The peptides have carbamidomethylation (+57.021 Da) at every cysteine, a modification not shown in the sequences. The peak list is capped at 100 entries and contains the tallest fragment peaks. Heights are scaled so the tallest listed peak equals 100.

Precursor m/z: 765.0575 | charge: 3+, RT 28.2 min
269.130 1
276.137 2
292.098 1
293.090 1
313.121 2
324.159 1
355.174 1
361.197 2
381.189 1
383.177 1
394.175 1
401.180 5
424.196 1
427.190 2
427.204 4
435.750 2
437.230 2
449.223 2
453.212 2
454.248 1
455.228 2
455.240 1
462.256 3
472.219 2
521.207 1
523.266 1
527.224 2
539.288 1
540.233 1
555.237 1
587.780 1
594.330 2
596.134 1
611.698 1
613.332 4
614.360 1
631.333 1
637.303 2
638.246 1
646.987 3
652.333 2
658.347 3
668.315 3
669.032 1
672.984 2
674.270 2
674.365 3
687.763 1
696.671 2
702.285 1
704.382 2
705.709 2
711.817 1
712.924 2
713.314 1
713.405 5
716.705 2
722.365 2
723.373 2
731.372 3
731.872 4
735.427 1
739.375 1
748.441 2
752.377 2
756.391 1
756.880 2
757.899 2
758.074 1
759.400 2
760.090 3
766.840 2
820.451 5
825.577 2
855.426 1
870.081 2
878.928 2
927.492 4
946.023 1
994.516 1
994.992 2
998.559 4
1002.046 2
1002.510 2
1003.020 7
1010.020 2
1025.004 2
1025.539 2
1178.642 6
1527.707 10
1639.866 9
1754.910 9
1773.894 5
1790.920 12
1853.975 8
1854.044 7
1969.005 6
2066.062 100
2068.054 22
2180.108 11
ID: INPDVDPQVHPYVATGNKNSK (very likely, 90%)
Modified residues: none
Elemental formula: C100H157N29O33
Error: +0.4 ppm
Cleavages seen: 8 of 20
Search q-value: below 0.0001
Measured neutral mass: 2292.151 Da
Stretches of unproven order: P7-V9, P11-K21
Annotation:
y11	1178.642
y12^2	658.347
y15	1639.866
y15^2	820.451
y16	1754.910
y17	1853.975
y17^2	927.492
y18	1969.005
y19	2066.062
y20	2180.108
b5	539.288
y7-NH3	731.372
precursor-NH3^3	759.400
int(PDVD)	427.190

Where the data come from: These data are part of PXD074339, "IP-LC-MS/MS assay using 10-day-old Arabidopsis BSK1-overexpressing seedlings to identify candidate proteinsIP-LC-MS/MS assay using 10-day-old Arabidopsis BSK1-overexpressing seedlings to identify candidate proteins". Organism: Arabidopsis thaliana. Seedling proteins extracted in sucrose/Tris buffer, anti-GFP magnetic bead immunoprecipitation, DTT reduction, iodoacetamide alkylation, trypsin digestion; Easy-nLC 1200 coupled to timsTOF Pro LC-MS/MS. Sample conditions: material: seedlings; time: 10 days; extract: anti-GFP immunoprecipitation. The digestion used trypsin. Data were collected with CID fragmentation on timsTOF Pro.